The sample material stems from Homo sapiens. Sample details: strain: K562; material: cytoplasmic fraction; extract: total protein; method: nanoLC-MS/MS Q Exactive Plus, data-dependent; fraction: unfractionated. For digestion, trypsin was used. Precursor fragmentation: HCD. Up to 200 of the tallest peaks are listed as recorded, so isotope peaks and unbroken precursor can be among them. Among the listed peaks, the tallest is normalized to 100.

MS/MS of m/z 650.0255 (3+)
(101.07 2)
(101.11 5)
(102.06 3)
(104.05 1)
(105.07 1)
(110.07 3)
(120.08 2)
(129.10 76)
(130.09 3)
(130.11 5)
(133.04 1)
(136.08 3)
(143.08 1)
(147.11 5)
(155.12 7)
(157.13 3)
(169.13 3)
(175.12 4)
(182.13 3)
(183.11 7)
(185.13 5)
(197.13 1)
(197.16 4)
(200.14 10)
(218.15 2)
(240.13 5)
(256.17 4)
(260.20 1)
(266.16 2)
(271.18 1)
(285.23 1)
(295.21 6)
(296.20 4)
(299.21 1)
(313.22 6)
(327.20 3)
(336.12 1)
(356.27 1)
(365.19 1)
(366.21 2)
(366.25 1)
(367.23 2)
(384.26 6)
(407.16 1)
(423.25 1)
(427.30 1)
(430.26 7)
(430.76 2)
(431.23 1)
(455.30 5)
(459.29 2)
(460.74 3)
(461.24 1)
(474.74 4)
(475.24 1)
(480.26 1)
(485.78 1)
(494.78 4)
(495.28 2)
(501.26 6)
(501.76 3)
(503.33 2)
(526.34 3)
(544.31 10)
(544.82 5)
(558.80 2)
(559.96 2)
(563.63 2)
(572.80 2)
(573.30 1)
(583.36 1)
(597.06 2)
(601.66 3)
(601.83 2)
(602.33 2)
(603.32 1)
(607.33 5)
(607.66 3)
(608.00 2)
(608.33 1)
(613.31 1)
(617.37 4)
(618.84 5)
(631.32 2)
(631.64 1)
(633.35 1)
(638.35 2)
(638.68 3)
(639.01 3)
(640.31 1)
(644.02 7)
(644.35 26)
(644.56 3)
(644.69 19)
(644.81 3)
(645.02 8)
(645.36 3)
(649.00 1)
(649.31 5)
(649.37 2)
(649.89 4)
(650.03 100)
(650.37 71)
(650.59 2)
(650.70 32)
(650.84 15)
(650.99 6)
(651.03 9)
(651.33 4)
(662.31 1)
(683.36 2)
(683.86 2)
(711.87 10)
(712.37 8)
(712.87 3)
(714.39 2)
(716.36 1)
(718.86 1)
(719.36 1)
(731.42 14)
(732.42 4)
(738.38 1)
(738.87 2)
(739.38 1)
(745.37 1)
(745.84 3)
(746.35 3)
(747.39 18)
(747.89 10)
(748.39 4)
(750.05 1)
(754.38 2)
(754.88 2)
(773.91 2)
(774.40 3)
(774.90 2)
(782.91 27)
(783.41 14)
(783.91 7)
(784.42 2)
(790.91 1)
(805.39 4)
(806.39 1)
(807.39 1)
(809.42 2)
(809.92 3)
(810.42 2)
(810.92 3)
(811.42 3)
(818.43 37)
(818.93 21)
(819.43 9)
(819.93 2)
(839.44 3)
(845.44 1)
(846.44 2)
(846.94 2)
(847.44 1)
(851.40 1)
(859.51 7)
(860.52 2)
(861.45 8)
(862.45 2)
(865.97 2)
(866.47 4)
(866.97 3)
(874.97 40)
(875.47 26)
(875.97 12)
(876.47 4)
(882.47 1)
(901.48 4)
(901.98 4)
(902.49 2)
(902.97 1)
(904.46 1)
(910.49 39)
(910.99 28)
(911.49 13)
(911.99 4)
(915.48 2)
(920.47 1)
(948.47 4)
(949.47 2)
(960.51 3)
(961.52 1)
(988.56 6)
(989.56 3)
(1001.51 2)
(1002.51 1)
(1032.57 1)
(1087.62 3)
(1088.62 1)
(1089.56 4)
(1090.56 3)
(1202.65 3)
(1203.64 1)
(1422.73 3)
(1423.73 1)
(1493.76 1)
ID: KALAAAGYDVEKNNSRIK
Confidence: confident
Elemental formula: C84H142N26O27
Calculated mass: 1947.0538 Da
Error: +0.5 ppm
Explained intensity: 82%
Bond coverage: 16 of 17
Neutral mass: 1947.055 Da
Stretches of unproven order: S15-R16
What each peak is: precursor+++ = 650.03; y1-H2O = 129.10; precursor+++ iso1 = 650.37; y16++ = 874.97; y17++ = 910.49; y15++ = 818.43; precursor+++ iso2 = 650.70; y17++ iso1 = 910.99; y14++ = 782.91; y16++ iso1 = 875.47; precursor-NH3+++ = 644.35; y15++ iso1 = 818.93; precursor-NH3+++ iso1 = 644.69; y13++ = 747.39; y14++ iso1 = 783.41; y6 = 731.42; y17++ iso2 = 911.49; y16++ iso2 = 875.97; y12++ = 711.87; y13++ iso1 = 747.89; y9++ = 544.31; b2 = 200.14; y15++ iso2 = 819.43; precursor-NH3+++ iso2 = 645.02; b9 = 861.45; y12++ iso1 = 712.37; precursor-H2O+++ = 644.02; y7 = 859.51; y14++ iso2 = 783.91; b2-NH3 = 183.11; y7++ = 430.26; b4 = 384.26; b3 = 313.22; y8 = 988.56; b3-H2O = 295.21; int(AL) = 185.13; a1 = 101.11; y17+++ = 607.33; y1 = 147.11; y9++ iso1 = 544.82; b5 = 455.30; y1-H2O iso1 = 130.11; int(ALA) = 256.17; y13++ iso2 = 748.39; y6 iso1 = 732.42; b17++ iso1 = 901.98; b11 = 1089.56; y16-H2O++ iso1 = 866.47; y16++ iso3 = 876.47; y5 = 617.37; b17++ = 901.48; y17++ iso3 = 911.99; b3-NH3 = 296.20; y8++ = 494.78; y17+++ iso1 = 607.66; b2-H2O = 182.13; y15-NH3++ iso2 = 810.92; imm. Y = 136.08; y15-NH3++ = 809.92; y12++ iso2 = 712.87; int(AL-CO) = 157.13; precursor-NH3+++ iso3 = 645.36; y9 = 1087.62; y10 = 1202.65; imm. E = 102.06; int(ALAA) = 327.20; y14-NH3++ = 774.40; b6 = 526.34; y8 iso1 = 989.56; b11 iso1 = 1090.56; y15-NH3++ iso3 = 811.42; b10 = 960.51; y1-NH3 = 130.09; y16-H2O++ iso2 = 866.97; y12 = 1422.73; y7++ iso1 = 430.76; y11++ = 683.36; y10++ = 601.83; y15++ iso3 = 819.93; y6++ = 366.21; y15-NH3++ iso1 = 810.42; b9 iso1 = 862.45; y4 = 503.33; y17+++ iso2 = 608.00; y16-H2O++ = 865.97; y15-H2O++ = 809.42; y14-H2O++ = 773.91; y7 iso1 = 860.52; b17++ iso2 = 902.49; y13-NH3++ = 738.87; y14-NH3++ iso1 = 774.90; b4-NH3 = 367.23; y10++ iso1 = 602.33; y11++ iso1 = 683.86; y8++ iso1 = 495.28; y6-NH3 = 714.39; y13 = 1493.76; y13-H2O++ = 738.38; b7 = 583.36; y10 iso1 = 1203.64; a5 = 427.30; y12 iso1 = 1423.73; y17+++ iso3 = 608.33; a4 = 356.27; y13-NH3++ iso1 = 739.38; b9++ = 431.23; int(GYD) = 336.12; y9 iso1 = 1088.62; b10 iso1 = 961.52; y8-H2O++ = 485.78; y2 = 260.20; int(AA) = 143.08; int(AGYD) = 407.16; a3 = 285.23; b4-H2O = 366.25